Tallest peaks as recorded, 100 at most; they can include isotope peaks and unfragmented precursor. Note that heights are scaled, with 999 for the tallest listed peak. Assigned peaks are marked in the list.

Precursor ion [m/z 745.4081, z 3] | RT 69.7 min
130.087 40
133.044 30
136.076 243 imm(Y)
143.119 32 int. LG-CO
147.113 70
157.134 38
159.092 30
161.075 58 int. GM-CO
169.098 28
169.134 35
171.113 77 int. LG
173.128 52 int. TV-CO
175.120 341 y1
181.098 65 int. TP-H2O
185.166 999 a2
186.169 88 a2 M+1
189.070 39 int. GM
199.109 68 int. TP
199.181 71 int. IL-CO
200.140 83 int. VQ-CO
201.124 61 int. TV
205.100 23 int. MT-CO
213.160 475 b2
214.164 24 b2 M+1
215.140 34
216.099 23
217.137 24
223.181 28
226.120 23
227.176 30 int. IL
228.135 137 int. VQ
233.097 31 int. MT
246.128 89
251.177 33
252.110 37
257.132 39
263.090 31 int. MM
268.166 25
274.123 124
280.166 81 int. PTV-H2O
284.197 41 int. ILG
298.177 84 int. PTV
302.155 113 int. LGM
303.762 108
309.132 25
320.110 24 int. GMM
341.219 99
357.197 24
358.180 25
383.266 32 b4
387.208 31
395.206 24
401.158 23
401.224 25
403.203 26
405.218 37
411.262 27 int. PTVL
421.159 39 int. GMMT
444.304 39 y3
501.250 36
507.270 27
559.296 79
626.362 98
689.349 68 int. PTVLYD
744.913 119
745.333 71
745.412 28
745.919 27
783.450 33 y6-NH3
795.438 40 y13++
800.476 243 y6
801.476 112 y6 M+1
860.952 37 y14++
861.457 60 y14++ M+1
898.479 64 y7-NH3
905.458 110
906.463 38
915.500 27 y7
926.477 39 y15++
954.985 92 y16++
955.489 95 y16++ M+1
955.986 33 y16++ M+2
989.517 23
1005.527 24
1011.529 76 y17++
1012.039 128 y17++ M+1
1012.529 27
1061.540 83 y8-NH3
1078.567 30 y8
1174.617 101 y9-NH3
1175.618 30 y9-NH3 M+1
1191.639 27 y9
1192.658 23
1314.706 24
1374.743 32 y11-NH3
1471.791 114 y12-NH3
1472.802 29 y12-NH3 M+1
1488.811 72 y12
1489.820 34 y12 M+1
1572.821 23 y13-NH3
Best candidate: VILGMMTPTVLYDVQELRR (confidence 99%)
PTMs: none
Bond coverage: 12 of 18
Organism: Equus caballus

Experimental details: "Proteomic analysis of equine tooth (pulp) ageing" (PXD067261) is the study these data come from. Sampled organism(s): Equus caballus. Sample conditions: material: dental pulp of cheek tooth; extract: guanidine hydrochloride extract. Protease for the digest: trypsin. Run on Q Exactive HF.